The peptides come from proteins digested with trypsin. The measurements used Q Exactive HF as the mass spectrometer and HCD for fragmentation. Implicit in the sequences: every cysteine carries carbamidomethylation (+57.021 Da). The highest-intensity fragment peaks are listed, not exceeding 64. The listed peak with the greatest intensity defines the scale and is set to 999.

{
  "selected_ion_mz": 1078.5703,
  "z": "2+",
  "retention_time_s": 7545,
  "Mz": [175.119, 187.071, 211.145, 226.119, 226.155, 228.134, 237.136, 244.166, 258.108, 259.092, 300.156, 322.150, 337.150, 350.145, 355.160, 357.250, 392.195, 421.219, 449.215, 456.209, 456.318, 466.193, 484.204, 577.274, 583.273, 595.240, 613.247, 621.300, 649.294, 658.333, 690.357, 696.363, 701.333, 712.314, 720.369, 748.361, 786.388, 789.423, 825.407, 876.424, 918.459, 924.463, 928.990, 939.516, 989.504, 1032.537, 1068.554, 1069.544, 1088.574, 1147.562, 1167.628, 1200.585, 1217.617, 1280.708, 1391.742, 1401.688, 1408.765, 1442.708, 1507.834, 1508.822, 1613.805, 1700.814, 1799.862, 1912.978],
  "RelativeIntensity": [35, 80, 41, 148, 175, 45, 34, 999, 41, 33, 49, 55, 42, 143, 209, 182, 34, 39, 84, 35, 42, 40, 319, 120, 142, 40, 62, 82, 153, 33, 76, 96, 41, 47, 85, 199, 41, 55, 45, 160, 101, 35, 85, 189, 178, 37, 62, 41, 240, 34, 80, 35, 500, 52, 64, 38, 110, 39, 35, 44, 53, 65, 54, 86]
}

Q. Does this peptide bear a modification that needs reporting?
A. Yes (deamidation on N1).

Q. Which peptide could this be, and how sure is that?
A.
#1 N(deam)ALPDHVQIVEPQEEVLPK - 0.98

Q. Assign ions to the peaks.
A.
mz,ion
244.166,y2+
357.250,y3+
456.318,y4+
939.516,y8+
1068.554,y9+
1167.628,y10+
1280.708,y11+
1408.765,y12+
1507.834,y13+
928.990,y16++
187.071,b2+
300.156,b3+
649.294,b6+
748.361,b7+
876.424,b8+
989.504,b9+
1088.574,b10+
1217.617,b11+
786.388,b14++
1700.814,b15+
1799.862,b16+
1912.978,b17+
226.155,y2-H2O+
1391.742,y12-NH3+
1200.585,b11-NH3+
621.300,a6+
720.369,a7+
211.145,int(LP)
226.119,int(PQ)
228.134,int(VQ)
237.136,int(HV)
258.108,int(QE)
259.092,int(EE)
337.150,int(EPQ-H2O)
350.145,int(PDH)
355.160,int(EPQ)
449.215,int(PDHV)
484.204,int(EPQE)
577.274,int(PDHVQ)
583.273,int(PQEEV)
690.357,int(PDHVQI)

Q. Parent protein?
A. Small ribosomal subunit protein uS3 (rps-3, P48152, Caenorhabditis elegans), residues 204 to 222.

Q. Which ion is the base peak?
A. Identity of m/z 244.166: y2+ - the last 2 residues (PK), charge 1+.